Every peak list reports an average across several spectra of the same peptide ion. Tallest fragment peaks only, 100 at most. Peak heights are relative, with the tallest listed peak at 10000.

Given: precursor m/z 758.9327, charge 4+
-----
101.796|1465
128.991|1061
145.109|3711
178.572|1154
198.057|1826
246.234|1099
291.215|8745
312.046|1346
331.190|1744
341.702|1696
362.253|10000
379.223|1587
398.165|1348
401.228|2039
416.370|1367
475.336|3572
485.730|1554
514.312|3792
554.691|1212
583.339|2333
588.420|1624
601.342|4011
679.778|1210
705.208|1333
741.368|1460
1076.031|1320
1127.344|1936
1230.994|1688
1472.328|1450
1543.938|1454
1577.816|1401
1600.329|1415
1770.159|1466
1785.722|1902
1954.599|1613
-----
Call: [iTRAQ4plex]-AQGLSVGSSLVEEDK[iTRAQ4plex]LELATELLAK[iTRAQ4plex]
ID confidence: 90%
Modified residues: an iTRAQ 4-plex tag on the N-terminus, an iTRAQ 4-plex tag on K15 and an iTRAQ 4-plex tag on K25 | Matched intensity: 48% | Bonds covered: 7 of 24 | Species: Arabidopsis thaliana | Order not fixed by the main ion series: A1-G3, V6-E21
Peak labels:
* 145.109 = intact tag
* 291.215 = y1
* 362.253 = y2
* 401.228 = b3
* 475.336 = y3
* 514.312 = b4
* 588.420 = y4
* 601.342 = b5

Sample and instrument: This one is from Arabidopsis thaliana. Fragmentation mode: HCD.